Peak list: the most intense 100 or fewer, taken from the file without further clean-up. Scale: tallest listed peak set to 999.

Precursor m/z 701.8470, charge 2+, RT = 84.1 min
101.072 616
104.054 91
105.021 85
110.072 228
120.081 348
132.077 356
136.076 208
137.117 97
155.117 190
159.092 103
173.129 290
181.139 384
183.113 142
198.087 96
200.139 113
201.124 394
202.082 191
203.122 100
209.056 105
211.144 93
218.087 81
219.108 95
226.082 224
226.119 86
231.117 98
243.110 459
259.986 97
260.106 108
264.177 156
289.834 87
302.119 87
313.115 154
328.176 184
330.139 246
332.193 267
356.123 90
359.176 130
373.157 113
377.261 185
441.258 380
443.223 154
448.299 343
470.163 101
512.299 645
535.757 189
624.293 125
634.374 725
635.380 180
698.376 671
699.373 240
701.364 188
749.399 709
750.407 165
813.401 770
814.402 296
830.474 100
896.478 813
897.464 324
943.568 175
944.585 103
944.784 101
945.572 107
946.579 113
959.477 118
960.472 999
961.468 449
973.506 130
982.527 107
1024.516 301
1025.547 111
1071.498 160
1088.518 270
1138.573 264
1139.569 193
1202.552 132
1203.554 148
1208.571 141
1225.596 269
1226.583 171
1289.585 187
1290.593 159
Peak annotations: 181.139 is y1 +R(+6), 328.176 is y2 +M(ox), 441.258 is y3 +L, 512.299 is y4 +A, 698.376 is y5 +W, 813.401 is y6 +D, 960.472 is y7 +F, 1088.518 is y8 +Q, 1202.552 is y9 +N, 1289.585 is y10 +S, 201.124 is b2 +IS, 443.223 is b4 +NQ, 264.177 is y2-CH4SO, 377.261 is y3-CH4SO, 448.299 is y4-CH4SO, 634.374 is y5-CH4SO, 749.399 is y6-CH4SO, 896.478 is y7-CH4SO, 1071.498 is y8-NH3, 535.757 is y8-H2O^2, 1138.573 is y9-CH4SO, 183.113 is b2-H2O, 173.129 is a2, 330.139 is SNQ internal, 101.072 is immonium Q, 104.054 is immonium M, 120.081 is immonium F, 159.092 is immonium W, 635.380 is y5-CH4SO 13C, 750.407 is y6-CH4SO 13C, 814.402 is y6 13C, 961.468 is y7 13C, 1139.569 is y9-CH4SO 13C, 1203.554 is y9 13C, 1290.593 is y10 13C
Rank 1: ISNQFDWALM(ox)R(+6)
Certainty: 99%
Alternatives: none
Modifications: oxidation on M10 and a heavy SILAC label on R11; Theoretical neutral mass: 1401.6806 Da; Mass error: -0.9 ppm; Cleavages seen: 10 of 10; Protein's organism: Homo sapiens; Precursor neutral mass: 1401.679 Da; Residues the ladder does not order: none

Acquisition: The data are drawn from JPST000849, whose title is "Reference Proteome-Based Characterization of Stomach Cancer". Sample: Homo sapiens. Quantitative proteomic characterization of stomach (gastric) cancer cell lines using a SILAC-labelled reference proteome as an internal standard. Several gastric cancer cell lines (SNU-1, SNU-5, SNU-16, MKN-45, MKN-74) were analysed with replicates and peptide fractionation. Recorded for this sample: strain: SNU-1; material: cells; health: stomach cancer; fraction: fraction 7. The peptides result from digestion with trypsin. Spectra were recorded on Q Exactive using HCD fragmentation.